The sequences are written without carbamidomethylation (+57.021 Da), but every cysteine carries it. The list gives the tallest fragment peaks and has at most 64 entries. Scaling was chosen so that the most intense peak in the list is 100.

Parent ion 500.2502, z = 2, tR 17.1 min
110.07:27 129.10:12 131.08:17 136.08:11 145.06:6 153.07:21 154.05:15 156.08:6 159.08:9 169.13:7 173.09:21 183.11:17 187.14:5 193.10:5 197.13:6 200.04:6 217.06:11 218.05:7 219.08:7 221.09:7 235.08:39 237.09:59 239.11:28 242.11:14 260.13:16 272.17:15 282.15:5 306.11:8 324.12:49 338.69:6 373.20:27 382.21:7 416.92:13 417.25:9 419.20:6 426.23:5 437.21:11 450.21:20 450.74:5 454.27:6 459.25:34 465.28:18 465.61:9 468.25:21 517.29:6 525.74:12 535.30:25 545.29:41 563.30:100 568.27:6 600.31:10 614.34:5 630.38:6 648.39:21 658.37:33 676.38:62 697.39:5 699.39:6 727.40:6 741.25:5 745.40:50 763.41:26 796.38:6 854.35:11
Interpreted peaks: 237.09 (y2+ +M(ox)A) | 324.12 (y3+ +S) | 437.21 (y4+ +L) | 239.11 (b2+ +HT) | 450.21 (b5+ +GPG) | 563.30 (b6+ +I) | 282.15 (b6++) | 676.38 (b7+ +L) | 338.69 (b7++) | 763.41 (b8+ +S) | 382.21 (b8++) | 173.09 (y2-CH4SO+) | 219.08 (y2-H2O+) | 260.13 (y3-CH4SO+) | 306.11 (y3-H2O+) | 419.20 (y4-H2O+) | 697.39 (y8-CH4SO+) | 545.29 (b6-H2O+) | 658.37 (b7-H2O+) | 745.40 (b8-H2O+) | 373.20 (b8-H2O++) | 535.30 (a6+) | 648.39 (a7+) | 468.25 (parent-CH4SO++) | 131.08 (internal TG-CO) | 159.08 (internal TG) | 217.06 (internal SM(ox)-H2O) | 235.08 (internal SM(ox)) | 110.07 (H immonium)
Sequence: HTGPGILSM(ox)A - probable
Chemical formula: C42H70N12O14S
Theoretical neutral mass: 998.4855 Da
Share of listed intensity explained: 69%
Termini: one end was not made by the enzyme
Stretches of unproven order: H1-T2, G3-G5, M9-A10

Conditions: The sample under study is from Homo sapiens. Conditions of this sample: material: sperm; extract: acid-extracted protamines, gel bands of protamine 1 and 2. Protein digestion was performed with trypsin. Spectra were acquired on Orbitrap Fusion Lumos.